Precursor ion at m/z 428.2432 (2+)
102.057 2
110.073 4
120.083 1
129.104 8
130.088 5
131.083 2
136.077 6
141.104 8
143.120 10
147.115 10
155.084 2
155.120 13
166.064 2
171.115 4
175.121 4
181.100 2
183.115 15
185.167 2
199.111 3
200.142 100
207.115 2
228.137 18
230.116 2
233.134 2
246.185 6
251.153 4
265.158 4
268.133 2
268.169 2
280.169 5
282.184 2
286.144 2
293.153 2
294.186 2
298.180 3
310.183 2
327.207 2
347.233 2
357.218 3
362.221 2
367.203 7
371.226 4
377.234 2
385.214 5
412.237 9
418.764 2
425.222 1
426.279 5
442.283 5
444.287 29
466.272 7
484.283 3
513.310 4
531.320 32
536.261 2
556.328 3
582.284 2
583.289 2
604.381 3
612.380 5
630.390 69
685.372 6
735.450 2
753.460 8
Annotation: Imm-E at 102.057; Imm-H at 110.073; y1-H2O at 129.104; y1-NH3 at 130.088; y1 at 147.115; y2 at 246.185; y3 at 347.233; y6++ at 371.226
Interpretation: NEKHTVK, 90%
Mods: none | Formula: C36H62N12O12 | Mass error: +12.6 ppm | Bonds covered: 4 of 6 | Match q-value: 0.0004 | Source protein: 23S rRNA (Uracil(1939)-C(5))-methyltransferase RlmD (rlmD, A0AAW9JQC8) | Protein positions: 12-18

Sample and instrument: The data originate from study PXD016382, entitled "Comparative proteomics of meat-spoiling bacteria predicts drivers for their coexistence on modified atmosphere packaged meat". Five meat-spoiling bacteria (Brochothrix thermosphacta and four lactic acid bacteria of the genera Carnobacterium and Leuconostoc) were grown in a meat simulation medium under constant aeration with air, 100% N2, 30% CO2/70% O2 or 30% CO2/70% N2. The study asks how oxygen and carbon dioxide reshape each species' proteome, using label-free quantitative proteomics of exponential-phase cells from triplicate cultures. Recorded for this sample: material: bacterial cells; medium: meat simulation medium; time: exponential growth phase. Protease: trypsin. The spectra come from Q Exactive HF-X, and fragmentation was by HCD.